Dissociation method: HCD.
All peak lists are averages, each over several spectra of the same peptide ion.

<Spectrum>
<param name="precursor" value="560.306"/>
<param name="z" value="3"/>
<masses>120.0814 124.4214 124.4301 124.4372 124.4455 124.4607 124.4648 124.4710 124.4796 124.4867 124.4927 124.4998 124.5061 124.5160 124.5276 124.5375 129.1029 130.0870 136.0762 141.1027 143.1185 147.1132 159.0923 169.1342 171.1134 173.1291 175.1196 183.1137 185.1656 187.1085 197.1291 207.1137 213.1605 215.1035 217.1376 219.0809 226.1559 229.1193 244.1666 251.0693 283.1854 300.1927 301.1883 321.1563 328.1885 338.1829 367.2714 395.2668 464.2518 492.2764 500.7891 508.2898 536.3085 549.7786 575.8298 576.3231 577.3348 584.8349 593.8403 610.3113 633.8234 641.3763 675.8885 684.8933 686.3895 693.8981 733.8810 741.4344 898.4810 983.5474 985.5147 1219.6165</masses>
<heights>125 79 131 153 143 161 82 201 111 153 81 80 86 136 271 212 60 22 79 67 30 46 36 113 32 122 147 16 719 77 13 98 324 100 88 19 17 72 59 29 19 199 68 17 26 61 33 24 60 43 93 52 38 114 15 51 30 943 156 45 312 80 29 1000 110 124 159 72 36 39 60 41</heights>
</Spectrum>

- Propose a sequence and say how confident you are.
  VISLPAPLRGS[Phospho]AVYR (confident)

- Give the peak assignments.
  y13-H3PO4++ (684.8933), y11-H3PO4++ (584.8349), a2 (185.1656), b2 (213.1605), y11++ (633.8234), b3 (300.1927), y13++ (733.8810), y1 (175.1196), y9++ (549.7786), y9-H3PO4++ (500.7891), y12-H3PO4++ (641.3763), immonium Y (136.0762), y14-H3PO4++ (741.4344), y2 (338.1829), y4 (508.2898), y10-H3PO4++ (536.3085), internal AV (171.1134), internal AV-CO (143.1185), b4-H2O (395.2668), y2-NH3 (321.1563)

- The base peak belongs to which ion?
  At m/z 684.8933: y13-H3PO4++, corresponding to the last 13 residues (SLPAPLRGSAVYR), charge 2+ after loss of phosphoric acid.

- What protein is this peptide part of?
  Anaerobic glycerol-3-phosphate dehydrogenase subunit A (glpA, P0A9C0), residues 400 to 414.

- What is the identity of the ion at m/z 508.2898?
  mz=508.2898; ion=y4; description=the last 4 residues (AVYR), charge 1+